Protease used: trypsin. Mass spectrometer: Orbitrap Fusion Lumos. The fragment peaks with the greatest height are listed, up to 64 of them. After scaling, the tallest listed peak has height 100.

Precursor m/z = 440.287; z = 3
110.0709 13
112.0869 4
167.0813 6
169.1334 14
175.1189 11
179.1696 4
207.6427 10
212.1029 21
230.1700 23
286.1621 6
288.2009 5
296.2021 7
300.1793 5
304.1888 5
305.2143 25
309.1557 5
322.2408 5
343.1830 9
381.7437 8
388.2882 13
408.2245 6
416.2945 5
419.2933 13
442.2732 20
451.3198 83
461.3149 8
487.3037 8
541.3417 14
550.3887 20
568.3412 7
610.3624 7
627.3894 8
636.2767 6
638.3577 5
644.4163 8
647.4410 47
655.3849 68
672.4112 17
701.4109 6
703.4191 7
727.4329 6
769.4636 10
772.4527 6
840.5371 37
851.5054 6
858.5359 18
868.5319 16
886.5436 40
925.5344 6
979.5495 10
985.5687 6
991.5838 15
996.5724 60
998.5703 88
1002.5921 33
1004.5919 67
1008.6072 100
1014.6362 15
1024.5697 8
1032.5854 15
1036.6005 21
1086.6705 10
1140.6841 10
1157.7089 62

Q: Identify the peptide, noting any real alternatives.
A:
1. [+304.2071]-RGGPPVK[+304.2071] | 0.90

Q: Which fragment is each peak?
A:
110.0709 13 ?
112.0869 4 imm. R-NH3
167.0813 6 ?
169.1334 14 ?
175.1189 11 ?
179.1696 4 ?
207.6427 10 ?
212.1029 21 int. GGP
230.1700 23 ?
286.1621 6 ?
288.2009 5 ?
296.2021 7 ?
300.1793 5 ?
304.1888 5 ?
305.2143 25 tag ion
309.1557 5 int. GGPP
322.2408 5 ?
343.1830 9 ?
381.7437 8 ?
388.2882 13 ?
408.2245 6 ?
416.2945 5 ?
419.2933 13 ?
442.2732 20 ?
451.3198 83 y1
461.3149 8 b1
487.3037 8 ?
541.3417 14 ?
550.3887 20 y2
568.3412 7 ?
610.3624 7 ?
627.3894 8 ?
636.2767 6 ?
638.3577 5 ?
644.4163 8 a4
647.4410 47 y3
655.3849 68 b4-NH3
672.4112 17 b4
701.4109 6 ?
703.4191 7 ?
727.4329 6 ?
769.4636 10 b5
772.4527 6 ?
840.5371 37 a6
851.5054 6 b6-NH3
858.5359 18 y6
868.5319 16 b6
886.5436 40 ?
925.5344 6 ?
979.5495 10 ?
985.5687 6 ?
991.5838 15 ?
996.5724 60 ?
998.5703 88 ?
1002.5921 33 ?
1004.5919 67 ?
1008.6072 100 ?
1014.6362 15 ?
1024.5697 8 ?
1032.5854 15 ?
1036.6005 21 ?
1086.6705 10 ?
1140.6841 10 ?
1157.7089 62 ?

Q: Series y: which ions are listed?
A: y1, y2, y3 and y6.

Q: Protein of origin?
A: Lysine-specific demethylase 6B (Kdm6b, Q5NCY0), residues 192 to 198.

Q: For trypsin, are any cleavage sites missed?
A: Uncut after R1; total 1.